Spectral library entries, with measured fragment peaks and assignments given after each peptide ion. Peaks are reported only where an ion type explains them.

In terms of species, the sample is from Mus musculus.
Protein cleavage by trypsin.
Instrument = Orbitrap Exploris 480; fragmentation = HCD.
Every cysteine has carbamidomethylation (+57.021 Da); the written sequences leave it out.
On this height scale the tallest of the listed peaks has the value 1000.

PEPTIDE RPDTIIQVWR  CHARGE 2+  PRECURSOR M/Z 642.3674
157.109  200 <y1-H2O>
159.092  185 <imm W>
175.119  349 <y1>
254.161  141 <b2>
344.172  107 <y2-NH3>
369.188  367 <b3>
633.362  360 <parent-H2O^2+>
633.854  1000 <parent-NH3^2+>
915.542  529 <y7>
923.530  218 <b8>
1013.545  104 <y8-NH3>
1030.563  184 <y8>
1109.604  137 <b9>
1127.625  311 <y9>
Match probability: 99%